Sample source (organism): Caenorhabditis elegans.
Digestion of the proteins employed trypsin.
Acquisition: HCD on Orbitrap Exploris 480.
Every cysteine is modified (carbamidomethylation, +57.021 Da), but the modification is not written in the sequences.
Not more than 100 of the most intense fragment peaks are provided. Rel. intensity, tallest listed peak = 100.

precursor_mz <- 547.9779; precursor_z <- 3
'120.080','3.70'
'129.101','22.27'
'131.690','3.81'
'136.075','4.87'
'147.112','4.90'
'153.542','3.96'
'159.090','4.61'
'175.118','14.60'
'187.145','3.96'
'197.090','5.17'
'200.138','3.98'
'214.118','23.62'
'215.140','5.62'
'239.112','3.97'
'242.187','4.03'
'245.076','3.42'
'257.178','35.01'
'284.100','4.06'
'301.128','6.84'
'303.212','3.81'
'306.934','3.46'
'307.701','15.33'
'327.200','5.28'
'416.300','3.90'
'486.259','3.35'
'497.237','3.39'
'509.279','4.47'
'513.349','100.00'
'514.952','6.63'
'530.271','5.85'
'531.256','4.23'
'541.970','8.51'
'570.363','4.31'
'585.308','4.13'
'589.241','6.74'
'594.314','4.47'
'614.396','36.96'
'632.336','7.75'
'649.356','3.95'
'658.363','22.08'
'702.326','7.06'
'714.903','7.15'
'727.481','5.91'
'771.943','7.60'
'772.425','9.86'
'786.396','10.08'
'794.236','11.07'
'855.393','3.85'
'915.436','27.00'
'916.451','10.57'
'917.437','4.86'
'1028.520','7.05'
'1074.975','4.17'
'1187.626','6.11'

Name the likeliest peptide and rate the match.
{"VNLKESDELTPLKR": 0.99}

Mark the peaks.
y4 513.349 | y5 614.396 | y4^2 257.178 | b8 915.436 | b2 214.118 | y11^2 658.363 | y5^2 307.701 | y1 175.118 | b7 786.396 | prec-H2O^3 541.970 | y12^2 714.903 | b9 1028.520 | y13^3 514.952 | y10 1187.626 | y6 727.481 | int. LT 215.140 | b3 327.200 | b2-NH3 197.090 | y10^2 594.314 | y10-H2O^2 585.308 | int. LK 242.187 | y3-NH3^2 200.138 | int. LT-CO 187.145 | y11-H2O^2 649.356 | y3 416.300 | y2 303.212 | int. DE 245.076